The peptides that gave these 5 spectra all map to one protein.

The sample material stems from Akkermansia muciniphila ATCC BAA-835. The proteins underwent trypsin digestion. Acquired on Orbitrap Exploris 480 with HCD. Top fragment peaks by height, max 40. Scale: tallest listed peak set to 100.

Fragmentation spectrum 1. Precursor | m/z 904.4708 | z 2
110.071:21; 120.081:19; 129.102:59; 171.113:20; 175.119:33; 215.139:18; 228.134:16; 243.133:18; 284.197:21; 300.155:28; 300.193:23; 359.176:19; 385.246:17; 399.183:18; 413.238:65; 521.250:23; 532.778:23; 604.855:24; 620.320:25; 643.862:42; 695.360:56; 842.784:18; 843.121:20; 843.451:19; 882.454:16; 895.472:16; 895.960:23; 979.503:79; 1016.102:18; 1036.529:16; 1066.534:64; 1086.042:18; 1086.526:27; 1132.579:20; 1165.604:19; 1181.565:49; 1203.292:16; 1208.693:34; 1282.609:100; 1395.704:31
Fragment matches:
175.119  y1 +R
521.250  y4 +TNM
620.320  y5 +V
882.454  y7 +YV
979.503  y8 +P
1066.534  y9 +S
1181.565  y10 +D
1282.609  y11 +T
1395.704  y12 +I
171.113  b2 +IG
284.197  b3 +I
413.238  b4 +E
385.246  a4
895.960  precursor-NH3 2+
215.139  IT internal
243.133  IE internal
300.155  GIE internal
300.193  VVT internal
Call: IGIEITDSPYVVTNMR - very high, 99%

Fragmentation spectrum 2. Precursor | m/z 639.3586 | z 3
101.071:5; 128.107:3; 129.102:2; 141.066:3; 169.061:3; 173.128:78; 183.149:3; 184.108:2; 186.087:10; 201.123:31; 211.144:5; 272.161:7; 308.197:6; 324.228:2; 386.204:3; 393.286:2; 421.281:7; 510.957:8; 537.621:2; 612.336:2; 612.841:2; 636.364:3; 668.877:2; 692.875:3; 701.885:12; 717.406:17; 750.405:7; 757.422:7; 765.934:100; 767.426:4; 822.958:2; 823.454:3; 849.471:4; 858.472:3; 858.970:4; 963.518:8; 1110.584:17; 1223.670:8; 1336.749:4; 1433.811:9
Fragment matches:
636.364  y4
750.405  y5 +N
849.471  y6 +V
963.518  y7 +N
1110.584  y8 +F
1223.670  y9 +I
612.336  y9 2+
1336.749  y10 +L
668.877  y10 2+
1433.811  y11 +P
717.406  y11 2+
765.934  y12 2+ +P
822.958  y13 2+ +N
858.472  y14 2+ +A
201.123  b2 +TV
272.161  b3 +A
386.204  b4 +N
129.102  y1-H2O
757.422  y12-NH3 2+
173.128  a2
183.149  PL-CO internal
186.087  AN internal
211.144  PL internal
308.197  PPL internal
324.228  PLI internal
421.281  PPLI internal
612.841  y9 2+ isotope
823.454  y13 2+ isotope
858.970  y14 2+ isotope
Call: TVANPPLIFNVNWFRK - very high, 99%

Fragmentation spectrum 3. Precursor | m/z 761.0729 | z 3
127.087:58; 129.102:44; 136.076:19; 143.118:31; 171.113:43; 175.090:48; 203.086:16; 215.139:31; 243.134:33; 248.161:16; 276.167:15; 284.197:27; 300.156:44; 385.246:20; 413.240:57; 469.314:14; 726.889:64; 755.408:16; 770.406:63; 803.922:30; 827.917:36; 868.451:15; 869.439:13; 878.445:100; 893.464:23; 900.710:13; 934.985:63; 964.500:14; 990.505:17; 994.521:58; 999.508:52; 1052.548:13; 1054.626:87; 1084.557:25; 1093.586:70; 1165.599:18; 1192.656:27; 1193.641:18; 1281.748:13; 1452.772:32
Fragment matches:
248.161  y2 +TK
893.464  y7
994.521  y8 +T
1093.586  y9 +V
1192.656  y10 +V
1452.772  y12 +PY
726.889  y12 2+
770.406  y13 2+ +S
827.917  y14 2+ +D
878.445  y15 2+ +T
934.985  y16 2+ +I
999.508  y17 2+ +E
1084.557  y19 2+ +GI
171.113  b2 +IG
284.197  b3 +I
413.240  b4 +E
129.102  y1-H2O
869.439  y15-H2O 2+
990.505  y17-H2O 2+
143.118  a2
385.246  a4
215.139  IT internal
243.134  IE internal
300.156  GIE internal
136.076  Imm-Y
Call: IGIEITDSPYVVTNMRIMTK - very high, 99%

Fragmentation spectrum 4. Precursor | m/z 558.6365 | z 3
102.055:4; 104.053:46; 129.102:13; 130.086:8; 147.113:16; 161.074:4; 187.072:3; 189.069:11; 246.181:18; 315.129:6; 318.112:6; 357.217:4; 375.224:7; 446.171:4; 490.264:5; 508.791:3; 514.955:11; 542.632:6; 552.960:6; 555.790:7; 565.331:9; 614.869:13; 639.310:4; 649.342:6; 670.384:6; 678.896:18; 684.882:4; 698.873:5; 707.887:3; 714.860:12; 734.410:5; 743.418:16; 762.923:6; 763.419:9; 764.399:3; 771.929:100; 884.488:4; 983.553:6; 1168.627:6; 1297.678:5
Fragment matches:
147.113  y1 +K
246.181  y2 +V
375.224  y3 +E
508.791  y8 2+
565.331  y9 2+ +L
614.869  y10 2+ +V
678.896  y11 2+ +Q
743.418  y12 2+ +E
771.929  y13 2+ +G
514.955  y13 3+
189.069  b2 +MG
318.112  b3 +E
446.171  b4 +Q
714.860  b12 2+
764.399  b13 2+ +V
129.102  y1-H2O
130.086  y1-NH3
357.217  y3-H2O
670.384  y11-NH3 2+
734.410  y12-H2O 2+
762.923  y13-H2O 2+
763.419  y13-NH3 2+
161.074  a2
552.960  precursor-NH3 3+
187.072  GE internal
315.129  GEQ internal
102.055  Imm-E
104.053  Imm-M
Call: MGEQVLKRLEDEVK - very high, 99%

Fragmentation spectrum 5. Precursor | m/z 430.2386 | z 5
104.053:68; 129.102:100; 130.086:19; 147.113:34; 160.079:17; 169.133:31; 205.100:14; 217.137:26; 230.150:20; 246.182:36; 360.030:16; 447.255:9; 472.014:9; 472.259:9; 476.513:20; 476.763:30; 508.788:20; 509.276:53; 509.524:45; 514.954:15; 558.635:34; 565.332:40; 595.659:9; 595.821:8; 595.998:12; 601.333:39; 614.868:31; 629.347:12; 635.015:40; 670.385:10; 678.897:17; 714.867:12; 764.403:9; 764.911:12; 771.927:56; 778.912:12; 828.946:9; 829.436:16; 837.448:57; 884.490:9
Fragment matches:
147.113  y1 +K
246.182  y2 +V
508.788  y8 2+
565.332  y9 2+ +L
614.868  y10 2+ +V
678.897  y11 2+ +Q
771.927  y13 2+ +GE
514.954  y13 3+
837.448  y14 2+ +M
558.635  y14 3+
601.333  y15 3+ +K
635.015  y16 3+ +T
129.102  y1-H2O
130.086  y1-NH3
670.385  y11-NH3 2+
217.137  a2
230.150  TK internal
104.053  Imm-M
Call: IMTKMGEQVLKRLEDEVK - very high, 99%

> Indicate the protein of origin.
Phosphoenolpyruvate carboxykinase [GTP] (pckG, B2URF0).

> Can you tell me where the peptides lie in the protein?
IGIEITDSPYVVTNMR (131-146), IGIEITDSPYVVTNMRIMTK (131-150), IMTKMGEQVLKRLEDEVK (147-164), MGEQVLKRLEDEVK (151-164), TVANPPLIFNVNWFRK (491-506).

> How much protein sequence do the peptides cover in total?
Residue count: 50 covered of 608 total (8%).